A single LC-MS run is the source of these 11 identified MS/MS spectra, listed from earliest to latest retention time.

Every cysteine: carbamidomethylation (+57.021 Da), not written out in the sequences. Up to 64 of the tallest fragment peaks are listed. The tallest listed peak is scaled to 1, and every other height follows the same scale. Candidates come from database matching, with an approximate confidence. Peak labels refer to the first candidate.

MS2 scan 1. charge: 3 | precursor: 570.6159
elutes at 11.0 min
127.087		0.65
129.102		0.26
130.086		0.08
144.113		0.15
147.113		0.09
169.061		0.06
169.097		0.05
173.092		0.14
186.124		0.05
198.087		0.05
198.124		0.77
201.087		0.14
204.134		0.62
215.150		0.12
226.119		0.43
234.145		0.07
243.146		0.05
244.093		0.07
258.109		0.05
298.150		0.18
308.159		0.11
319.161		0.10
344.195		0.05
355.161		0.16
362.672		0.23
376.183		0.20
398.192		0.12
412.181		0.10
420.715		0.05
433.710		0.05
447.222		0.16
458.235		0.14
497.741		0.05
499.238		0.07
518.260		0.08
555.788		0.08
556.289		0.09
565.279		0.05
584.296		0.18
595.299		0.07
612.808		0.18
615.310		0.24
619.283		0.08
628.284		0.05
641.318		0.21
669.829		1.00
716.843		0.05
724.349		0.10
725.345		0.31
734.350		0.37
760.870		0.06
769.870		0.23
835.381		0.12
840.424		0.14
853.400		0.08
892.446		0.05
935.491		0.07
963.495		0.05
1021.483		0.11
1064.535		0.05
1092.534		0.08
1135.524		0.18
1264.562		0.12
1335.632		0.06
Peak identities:
ion	m/z
y1-H2O	129.102
y1-NH3	130.086
a1	144.113
y1	147.113
internal AP	169.097
internal AE-CO	173.092
y2-H2O	186.124
internal AE	201.087
y2	204.134
a2	215.150
b2-NH3	226.119
b2	243.146
internal EGG	244.093
internal AEG	258.109
y7++	308.159
y3	319.161
a3	344.195
b3-NH3	355.161
y4	376.183
b4-NH3	412.181
y10++	420.715
y5	447.222
y6	518.260
y13++	555.788
y13++ isotope	556.289
y14++	584.296
y15++	612.808
y7	615.310
y16++	641.318
y17++	669.829
y18++	734.350
y19-H2O++	760.870
y19++	769.870
y10	840.424
Matches:
- [Carbamyl]-KAEGGGGGGRPGAPAAGDGK, confident
PTMs: carbamylation on the N-terminus; Molecular formula: C68H112N26O26; Monoisotopic mass: 1708.8241 Da; Cleavages seen: 15 of 19; Protein match: Heterogeneous nuclear ribonucleoprotein U (HNRNPU, Q00839); Protein positions: 215-234; Organism: Homo sapiens; Observed mass: 1708.826 Da; Order not fixed by the main ion series: G8-R10, P11-A13

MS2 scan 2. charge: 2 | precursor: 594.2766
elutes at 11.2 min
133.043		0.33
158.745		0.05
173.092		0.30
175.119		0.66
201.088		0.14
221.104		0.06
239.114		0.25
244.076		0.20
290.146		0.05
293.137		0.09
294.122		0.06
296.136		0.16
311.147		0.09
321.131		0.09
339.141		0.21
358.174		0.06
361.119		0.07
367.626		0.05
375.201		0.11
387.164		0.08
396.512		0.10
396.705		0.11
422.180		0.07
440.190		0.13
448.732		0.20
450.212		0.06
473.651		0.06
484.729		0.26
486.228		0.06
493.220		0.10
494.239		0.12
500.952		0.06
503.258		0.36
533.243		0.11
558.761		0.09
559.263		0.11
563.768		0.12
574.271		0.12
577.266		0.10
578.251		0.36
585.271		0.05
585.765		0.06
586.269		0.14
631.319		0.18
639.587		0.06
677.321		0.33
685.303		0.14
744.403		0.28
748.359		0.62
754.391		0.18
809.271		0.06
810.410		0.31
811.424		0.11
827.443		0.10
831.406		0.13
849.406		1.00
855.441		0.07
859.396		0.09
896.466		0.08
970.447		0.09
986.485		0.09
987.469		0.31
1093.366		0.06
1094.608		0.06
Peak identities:
ion	m/z
internal TA	173.092
y1	175.119
internal TH-H2O	221.104
internal TH	239.114
y2	290.146
a3	311.147
b3-H2O	321.131
b3	339.141
y3-NH3	387.164
b4-H2O	422.180
b4	440.190
y9-H2O++	484.729
b5-H2O	493.220
y5	578.251
precursor-H2O++	585.271
precursor-NH3++	585.765
y6	677.321
y7	748.359
y8	849.406
Matches:
- [Carbamyl]-GTHTAVSSNDR, confident
PTMs: carbamylation on the N-terminus; Molecular formula: C45H74N18O20; Monoisotopic mass: 1186.5327 Da; Cleavages seen: 6 of 10; Protein match: Endoplasmic reticulum aminopeptidase 1 (ERAP1, Q9NZ08); Protein positions: 626-636; Organism: Homo sapiens; Observed mass: 1186.539 Da; Order not fixed by the main ion series: G1-H3, S7-N9

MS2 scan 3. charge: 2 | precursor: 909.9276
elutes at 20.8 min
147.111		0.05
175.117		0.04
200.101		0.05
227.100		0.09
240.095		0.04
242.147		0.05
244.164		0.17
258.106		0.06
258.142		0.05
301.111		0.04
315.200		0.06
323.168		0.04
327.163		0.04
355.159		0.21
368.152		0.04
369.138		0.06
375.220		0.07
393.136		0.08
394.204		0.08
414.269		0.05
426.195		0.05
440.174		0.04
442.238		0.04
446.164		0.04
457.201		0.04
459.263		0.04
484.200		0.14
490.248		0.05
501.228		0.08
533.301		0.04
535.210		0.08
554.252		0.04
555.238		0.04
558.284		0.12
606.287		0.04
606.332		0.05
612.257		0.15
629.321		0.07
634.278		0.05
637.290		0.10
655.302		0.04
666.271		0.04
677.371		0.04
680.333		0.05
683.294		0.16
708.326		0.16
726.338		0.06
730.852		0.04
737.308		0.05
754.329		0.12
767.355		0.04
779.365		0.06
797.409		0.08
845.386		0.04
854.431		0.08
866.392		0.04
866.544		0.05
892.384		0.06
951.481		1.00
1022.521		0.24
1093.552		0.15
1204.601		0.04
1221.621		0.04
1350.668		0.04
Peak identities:
ion	m/z
y1	147.111
internal QA	200.101
internal PE	227.100
internal EQ-H2O	240.095
y2	244.164
internal EQ	258.106
y3	315.200
internal APGP	323.168
internal PEQ	355.159
internal PGPAA	394.204
internal QEQA	457.201
internal PEQE	484.200
y6	558.284
internal PEQEQ	612.257
y7	629.321
internal PEQEQA	683.294
y16-H2O++	730.852
y9	797.409
y10	854.431
y11	951.481
y12	1022.521
y13	1093.552
y14	1221.621
Matches:
- [Carbamyl]-APEQEQAAPGPAAGGEAPK, fairly confident
PTMs: carbamylation on the N-terminus; Molecular formula: C76H119N23O29; Monoisotopic mass: 1817.8544 Da; Cleavages seen: 11 of 18; Protein match: Brain acid soluble protein 1 (BASP1, P80723); Protein positions: 103-121; Organism: Homo sapiens; Observed mass: 1817.841 Da; Order not fixed by the main ion series: A1-E5, P11-A12, G14-E16

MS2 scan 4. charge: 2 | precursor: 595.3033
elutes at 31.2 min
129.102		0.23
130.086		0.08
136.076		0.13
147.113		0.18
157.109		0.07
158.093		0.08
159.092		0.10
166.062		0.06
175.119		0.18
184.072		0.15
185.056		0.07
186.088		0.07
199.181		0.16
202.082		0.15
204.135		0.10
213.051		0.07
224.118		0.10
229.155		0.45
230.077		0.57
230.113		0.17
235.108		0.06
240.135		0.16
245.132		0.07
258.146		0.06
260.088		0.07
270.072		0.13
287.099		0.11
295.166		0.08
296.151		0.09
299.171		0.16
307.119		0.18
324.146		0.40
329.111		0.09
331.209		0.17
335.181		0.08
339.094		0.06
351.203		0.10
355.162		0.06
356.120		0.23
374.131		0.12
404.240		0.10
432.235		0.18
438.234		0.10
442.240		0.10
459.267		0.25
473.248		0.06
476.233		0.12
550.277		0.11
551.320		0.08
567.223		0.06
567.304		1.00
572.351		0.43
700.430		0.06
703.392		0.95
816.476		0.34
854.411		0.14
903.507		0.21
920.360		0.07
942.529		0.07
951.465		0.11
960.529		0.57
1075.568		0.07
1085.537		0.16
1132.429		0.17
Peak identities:
ion	m/z
y1-H2O	157.109
y1-NH3	158.093
y1	175.119
internal QG	186.088
a2	202.082
b2-NH3	213.051
b2	230.077
internal GSI-H2O	240.135
internal IM	245.132
internal GSI	258.146
internal DGS	260.088
b3-NH3	270.072
b3	287.099
internal LQG	299.171
y3	331.209
b4-H2O	356.120
b4	374.131
y4-NH3	442.240
y4	459.267
y5	572.351
y6	703.392
y7	816.476
y8	903.507
y9	960.529
Matches:
- NDGSIMLQGVR, confident
PTMs: none; Molecular formula: C48H84N16O17S; Monoisotopic mass: 1188.5921 Da; Cleavages seen: 8 of 10; Protein match: Junctional adhesion molecule-like (JAML, Q86YT9); Protein positions: 215-225; Organism: Homo sapiens; Observed mass: 1188.592 Da; Order not fixed by the main ion series: N1-D2, G9-V10

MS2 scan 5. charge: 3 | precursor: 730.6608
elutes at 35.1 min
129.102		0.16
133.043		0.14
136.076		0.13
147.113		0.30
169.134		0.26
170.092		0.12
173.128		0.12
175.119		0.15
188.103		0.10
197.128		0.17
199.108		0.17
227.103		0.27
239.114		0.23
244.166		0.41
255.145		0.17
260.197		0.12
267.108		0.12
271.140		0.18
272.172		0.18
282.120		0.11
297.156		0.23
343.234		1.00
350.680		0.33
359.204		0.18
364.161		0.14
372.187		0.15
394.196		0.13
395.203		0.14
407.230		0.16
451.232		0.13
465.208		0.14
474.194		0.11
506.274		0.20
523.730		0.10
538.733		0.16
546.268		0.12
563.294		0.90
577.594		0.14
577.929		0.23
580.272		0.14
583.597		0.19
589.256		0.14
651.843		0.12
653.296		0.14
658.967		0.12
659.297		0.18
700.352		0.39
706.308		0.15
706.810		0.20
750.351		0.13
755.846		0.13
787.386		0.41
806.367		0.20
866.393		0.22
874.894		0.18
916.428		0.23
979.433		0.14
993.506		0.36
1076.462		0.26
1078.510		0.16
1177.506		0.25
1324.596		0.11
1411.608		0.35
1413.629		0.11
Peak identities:
ion	m/z
imm C(cam)	133.043
y1	175.119
a2	188.103
internal TP	199.108
internal PE	227.103
internal HT	239.114
y2-NH3	255.145
internal EH	267.108
y2	272.172
internal SHG	282.120
y6++	350.680
y3	359.204
internal PEH	364.161
y7++	394.196
internal TPEH	465.208
y4	506.274
y9++	538.733
y5-NH3	546.268
y5	563.294
y10++	589.256
y17+++	658.967
y17+++ isotope	659.297
y6	700.352
y12++	706.308
y12++ isotope	706.810
y13++	755.846
y7	787.386
y14++	806.367
b8	866.393
y15++	874.894
y8	916.428
y17-NH3++	979.433
y9	1076.462
y10	1177.506
y12	1411.608
Matches:
- [Carbamyl]-ATPEHTVSFTCESHGFSPR, confident
PTMs: carbamylation on the N-terminus; Molecular formula: C93H136N28O32S; Monoisotopic mass: 2188.9596 Da; Cleavages seen: 16 of 18; Protein match: Signal-regulatory protein beta-1 (SIRPB1, O00241); Protein positions: 159-177; Organism: Homo sapiens; Observed mass: 2188.961 Da; Order not fixed by the main ion series: A1-T2, P3-E4

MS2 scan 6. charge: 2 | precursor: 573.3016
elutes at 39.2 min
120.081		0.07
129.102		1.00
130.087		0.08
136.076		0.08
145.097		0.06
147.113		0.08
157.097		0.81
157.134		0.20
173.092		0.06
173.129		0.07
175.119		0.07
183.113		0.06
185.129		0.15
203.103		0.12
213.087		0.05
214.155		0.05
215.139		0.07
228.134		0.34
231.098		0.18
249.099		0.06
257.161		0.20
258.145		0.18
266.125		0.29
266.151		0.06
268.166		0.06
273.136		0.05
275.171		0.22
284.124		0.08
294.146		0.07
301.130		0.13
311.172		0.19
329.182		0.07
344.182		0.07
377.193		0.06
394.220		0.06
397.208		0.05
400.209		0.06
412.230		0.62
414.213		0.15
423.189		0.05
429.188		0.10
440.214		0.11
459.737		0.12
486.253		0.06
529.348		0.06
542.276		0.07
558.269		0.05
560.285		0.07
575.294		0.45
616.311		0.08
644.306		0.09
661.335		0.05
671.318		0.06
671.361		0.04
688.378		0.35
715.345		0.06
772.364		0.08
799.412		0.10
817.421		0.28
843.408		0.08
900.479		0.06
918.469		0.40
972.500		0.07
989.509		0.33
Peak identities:
ion	m/z
a1	129.102
y1-NH3	130.087
imm Y	136.076
internal AT-CO	145.097
y1	147.113
b1	157.097
internal AT	173.092
internal TE-CO	203.103
internal TE-H2O	213.087
b2	228.134
internal TE	231.098
y2-H2O	257.161
y2-NH3	258.145
internal HQ	266.125
internal YH-CO	273.136
y2	275.171
internal YH	301.130
b3-H2O	311.172
b3	329.182
internal TEL	344.182
y3-H2O	394.220
y6-H2O++	400.209
y3	412.230
internal LYH	414.213
internal YHQ	429.188
b4-H2O	440.214
y7++	459.737
y8-H2O++	486.253
internal LYHQ	542.276
y4-NH3	558.269
y4	575.294
y5	688.378
y6-H2O	799.412
y6	817.421
y7	918.469
y8	989.509
Matches:
- [Carbamyl]-LATELYHQK, confident
PTMs: carbamylation on the N-terminus; Molecular formula: C51H80N14O16; Monoisotopic mass: 1144.5877 Da; Cleavages seen: 8 of 8; Protein match: Glutamine--fructose-6-phosphate aminotransferase [isomerizing] 1 (GFPT1, Q06210); Protein positions: 548-556; Organism: Homo sapiens; Observed mass: 1144.589 Da; Order not fixed by the main ion series: none

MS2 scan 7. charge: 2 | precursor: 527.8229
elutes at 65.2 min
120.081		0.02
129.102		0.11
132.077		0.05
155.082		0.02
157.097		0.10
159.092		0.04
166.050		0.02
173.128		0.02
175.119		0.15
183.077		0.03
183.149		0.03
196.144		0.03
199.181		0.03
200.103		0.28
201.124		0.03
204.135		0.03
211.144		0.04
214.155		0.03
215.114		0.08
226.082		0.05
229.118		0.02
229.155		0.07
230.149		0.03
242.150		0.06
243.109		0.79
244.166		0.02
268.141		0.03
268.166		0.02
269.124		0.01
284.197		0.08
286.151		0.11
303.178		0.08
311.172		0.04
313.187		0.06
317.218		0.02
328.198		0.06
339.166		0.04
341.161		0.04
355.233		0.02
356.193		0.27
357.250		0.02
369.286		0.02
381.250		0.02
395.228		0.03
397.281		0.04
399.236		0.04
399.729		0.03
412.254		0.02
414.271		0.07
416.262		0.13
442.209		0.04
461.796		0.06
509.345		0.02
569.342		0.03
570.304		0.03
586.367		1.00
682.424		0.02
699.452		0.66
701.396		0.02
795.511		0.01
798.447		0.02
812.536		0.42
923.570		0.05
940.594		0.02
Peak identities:
ion	m/z
y1	175.119
internal QL-CO	214.155
a2	215.114
b2-NH3	226.082
internal QL	242.150
b2	243.109
internal LLG	284.197
y2-NH3	286.151
y2	303.178
a3	328.198
b3-NH3	339.166
internal QLL	355.233
b3	356.193
internal LLGL	397.281
y3-NH3	399.236
internal QLLG	412.254
y3	416.262
y5-NH3	569.342
y5	586.367
y6-NH3	682.424
y6	699.452
y7-NH3	795.511
y7	812.536
y8-NH3	923.570
y8	940.594
Matches:
- [Carbamyl]-AQLLGLIQR, confident
PTMs: carbamylation on the N-terminus; Molecular formula: C46H83N15O13; Monoisotopic mass: 1053.6295 Da; Cleavages seen: 7 of 8; Protein match: GTPase IMAP family member 4 (GIMAP4, Q9NUV9); Protein positions: 203-211; Organism: Homo sapiens; Observed mass: 1053.631 Da; Order not fixed by the main ion series: G5-L6

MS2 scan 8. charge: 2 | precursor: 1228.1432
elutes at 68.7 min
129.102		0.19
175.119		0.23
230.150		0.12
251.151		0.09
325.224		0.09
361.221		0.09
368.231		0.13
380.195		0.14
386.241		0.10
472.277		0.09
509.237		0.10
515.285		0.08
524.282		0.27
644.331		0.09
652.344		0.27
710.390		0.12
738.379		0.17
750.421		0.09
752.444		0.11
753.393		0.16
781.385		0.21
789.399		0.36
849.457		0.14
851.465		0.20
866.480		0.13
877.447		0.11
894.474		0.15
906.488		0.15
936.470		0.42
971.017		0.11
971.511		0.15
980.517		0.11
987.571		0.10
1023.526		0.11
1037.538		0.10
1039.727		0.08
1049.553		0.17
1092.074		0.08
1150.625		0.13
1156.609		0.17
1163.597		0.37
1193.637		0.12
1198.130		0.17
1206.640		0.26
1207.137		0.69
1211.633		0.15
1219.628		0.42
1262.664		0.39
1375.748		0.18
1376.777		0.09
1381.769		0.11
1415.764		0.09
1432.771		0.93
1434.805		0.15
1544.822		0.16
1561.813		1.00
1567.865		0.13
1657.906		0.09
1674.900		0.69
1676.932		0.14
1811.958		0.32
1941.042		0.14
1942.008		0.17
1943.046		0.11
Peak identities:
ion	m/z
y1	175.119
internal HL	251.151
y3	361.221
b3-H2O	368.231
internal EHL	380.195
b3	386.241
internal LEEH	509.237
b4	515.285
y4	524.282
b5	644.331
y5	652.344
a6	753.393
b6	781.385
y6	789.399
a7	866.480
b7-NH3	877.447
b7	894.474
y15++	906.488
y7	936.470
y16++	971.017
y16++ isotope	971.511
b8	1023.526
y8	1049.553
y18++	1092.074
y9	1163.597
precursor-NH3++	1219.628
y10	1262.664
y11	1375.748
y12-NH3	1415.764
y12	1432.771
y13	1561.813
y14	1674.900
y15	1811.958
Matches:
- [Carbamyl]-TKLEEHLEGIVNIFHQYSVR, confident
PTMs: carbamylation on the N-terminus; Molecular formula: C110H171N31O33; Monoisotopic mass: 2454.2656 Da; Cleavages seen: 17 of 19; Protein match: Protein S100-A12 (S100A12, P80511); Protein positions: 2-21; Organism: Homo sapiens; Observed mass: 2454.272 Da; Order not fixed by the main ion series: T1-K2, S18-V19

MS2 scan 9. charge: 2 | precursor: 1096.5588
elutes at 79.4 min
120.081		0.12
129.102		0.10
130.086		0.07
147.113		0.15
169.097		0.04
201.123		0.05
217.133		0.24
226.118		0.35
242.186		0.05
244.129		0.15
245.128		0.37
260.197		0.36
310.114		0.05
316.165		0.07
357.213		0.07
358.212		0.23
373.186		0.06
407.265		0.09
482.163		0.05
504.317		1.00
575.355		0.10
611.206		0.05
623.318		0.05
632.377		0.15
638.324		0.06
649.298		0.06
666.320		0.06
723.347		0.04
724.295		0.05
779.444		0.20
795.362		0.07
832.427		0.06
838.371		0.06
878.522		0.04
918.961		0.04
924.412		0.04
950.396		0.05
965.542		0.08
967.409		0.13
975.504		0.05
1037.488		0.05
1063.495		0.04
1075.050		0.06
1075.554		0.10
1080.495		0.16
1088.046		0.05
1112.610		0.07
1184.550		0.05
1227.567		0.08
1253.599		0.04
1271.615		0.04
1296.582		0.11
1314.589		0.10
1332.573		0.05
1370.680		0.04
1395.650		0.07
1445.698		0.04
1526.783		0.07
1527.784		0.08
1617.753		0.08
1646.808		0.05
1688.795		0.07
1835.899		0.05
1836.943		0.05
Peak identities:
ion	m/z
imm F	120.081
y1-H2O	129.102
y1-NH3	130.086
y1	147.113
internal AP	169.097
internal PF-CO	217.133
b2-H2O	226.118
y2-H2O	242.186
b2	244.129
internal PF	245.128
y2	260.197
internal GDH	310.114
internal APF	316.165
b3	357.213
internal PFL	358.212
internal FGAP	373.186
y3	407.265
y4	504.317
y5	575.355
y6	632.377
a6	638.324
b6	666.320
b7	723.347
y7	779.444
y15++	832.427
b8	838.371
y9	965.542
b9	967.409
b10	1080.495
precursor-NH3++	1088.046
y10	1112.610
b11	1227.567
b12-H2O	1296.582
b12	1314.589
b13-H2O	1395.650
y14	1526.783
y14 isotope	1527.784
b15	1617.753
y15-NH3	1646.808
b16	1688.795
y17	1835.899
Matches:
- [Carbamyl]-TVIGDHGDELFSVFGAPFLK, confident
PTMs: carbamylation on the N-terminus; Molecular formula: C102H150N24O30; Monoisotopic mass: 2191.0950 Da; Cleavages seen: 17 of 19; Protein match: Liver carboxylesterase 1 (CES1, P23141); Protein positions: 463-482; Organism: Homo sapiens; Observed mass: 2191.103 Da; Order not fixed by the main ion series: T1-V2, G4-D5

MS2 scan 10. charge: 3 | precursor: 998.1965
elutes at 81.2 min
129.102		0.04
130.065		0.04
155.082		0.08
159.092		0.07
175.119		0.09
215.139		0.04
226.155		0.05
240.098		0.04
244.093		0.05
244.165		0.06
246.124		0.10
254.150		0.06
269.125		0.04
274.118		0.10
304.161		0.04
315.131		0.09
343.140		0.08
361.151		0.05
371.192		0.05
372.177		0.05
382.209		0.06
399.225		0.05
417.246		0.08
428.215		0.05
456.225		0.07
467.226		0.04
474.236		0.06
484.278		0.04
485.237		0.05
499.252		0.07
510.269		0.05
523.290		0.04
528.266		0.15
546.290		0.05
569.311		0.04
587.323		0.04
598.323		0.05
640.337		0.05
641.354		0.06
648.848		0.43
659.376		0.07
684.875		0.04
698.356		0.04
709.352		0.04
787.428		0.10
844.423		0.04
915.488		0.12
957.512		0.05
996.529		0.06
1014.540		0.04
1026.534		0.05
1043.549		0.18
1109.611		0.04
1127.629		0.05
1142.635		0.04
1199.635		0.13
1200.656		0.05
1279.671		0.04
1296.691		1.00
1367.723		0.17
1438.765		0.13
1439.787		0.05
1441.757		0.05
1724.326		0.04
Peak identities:
ion	m/z
internal PG	155.082
imm W	159.092
y1	175.119
internal GAD	244.093
a2	246.124
internal PGV	254.150
b2	274.118
y2	304.161
internal AGAD	315.131
b3-H2O	343.140
b3	361.151
internal LEQ	371.192
internal ELE	372.177
internal PGVQ	382.209
y3	417.246
internal EQLG	428.215
b4-H2O	456.225
b4	474.236
internal LLEQ	484.278
internal QQLE	499.252
internal PGVQQ	510.269
y4	546.290
b5-H2O	569.311
b5	587.323
y11-NH3++	640.337
y5-H2O	641.354
y11++	648.848
y5	659.376
b6-H2O	698.356
y6	787.428
b7	844.423
y7	915.488
b8	957.512
b9-H2O	996.529
b9	1014.540
y8-NH3	1026.534
y8	1043.549
b10-H2O	1109.611
b10	1127.629
y9	1142.635
y10	1199.635
y11-NH3	1279.671
y11	1296.691
y12	1367.723
y13	1438.765
b14	1441.757
Matches:
- SWSLLEQLGLAGADLAAPGVQQQLELER, confident
PTMs: none; Molecular formula: C132H214N36O43; Monoisotopic mass: 2991.5665 Da; Cleavages seen: 22 of 27; Protein match: Serine/threonine-protein kinase N1 (PKN1, Q16512); Protein positions: 12-39; Organism: Homo sapiens; Observed mass: 2991.568 Da; Order not fixed by the main ion series: S1-W2, E6-Q7, A11-D14

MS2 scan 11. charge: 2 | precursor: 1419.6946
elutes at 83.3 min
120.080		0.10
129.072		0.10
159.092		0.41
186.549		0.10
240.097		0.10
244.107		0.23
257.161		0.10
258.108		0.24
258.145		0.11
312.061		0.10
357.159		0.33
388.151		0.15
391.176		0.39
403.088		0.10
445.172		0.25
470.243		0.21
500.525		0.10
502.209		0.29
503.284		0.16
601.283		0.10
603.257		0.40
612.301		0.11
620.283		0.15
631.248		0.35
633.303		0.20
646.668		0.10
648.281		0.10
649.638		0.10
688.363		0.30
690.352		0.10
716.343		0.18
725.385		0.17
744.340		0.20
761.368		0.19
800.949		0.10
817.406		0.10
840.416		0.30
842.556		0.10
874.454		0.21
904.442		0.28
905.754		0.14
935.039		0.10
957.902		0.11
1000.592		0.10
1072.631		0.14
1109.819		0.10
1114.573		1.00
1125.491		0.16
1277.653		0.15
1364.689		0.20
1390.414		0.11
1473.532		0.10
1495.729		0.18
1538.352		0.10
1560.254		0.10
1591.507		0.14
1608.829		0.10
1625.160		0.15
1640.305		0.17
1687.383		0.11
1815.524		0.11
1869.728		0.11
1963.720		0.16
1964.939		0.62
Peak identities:
ion	m/z
imm F	120.080
imm W	159.092
b2-H2O	240.097
internal GW	244.107
y2-H2O	257.161
b2	258.108
y2-NH3	258.145
internal PMQ	357.159
b3-NH3	388.151
internal FGW	391.176
b4-NH3	445.172
internal IPMQ	470.243
y4	503.284
internal PMQLM	601.283
internal PLSEGQ	612.301
a5	620.283
b5-NH3	631.248
b5	648.281
y6	688.363
b6-NH3	744.340
b6	761.368
y7	817.406
b7	874.454
y8	904.442
y10	1114.573
y11	1277.653
y12	1364.689
y13	1495.729
y17	1964.939
Matches:
- QEFGWLIPMQLMSYPLSEGQLDQK, confident
PTMs: none; Molecular formula: C129H196N30O38S2; Monoisotopic mass: 2837.3768 Da; Cleavages seen: 12 of 23; Protein match: Liver carboxylesterase 1 (CES1, P23141); Protein positions: 353-376; Organism: Homo sapiens; Observed mass: 2837.375 Da; Order not fixed by the main ion series: Q1-E2, F3-W5, P8-L11, P15-L16, G19-Q20, L21-K24

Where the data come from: The origin of the sample is Homo sapiens. Conditions of this sample: clinical group: histologically normal; time: adult; material: monocytes; extract: basic reversed-phase peptide fractionation; method: basic reversed-phase fractionation, LTQ Orbitrap Elite; fraction: 05. For digestion, trypsin was used. Fragmentation: HCD.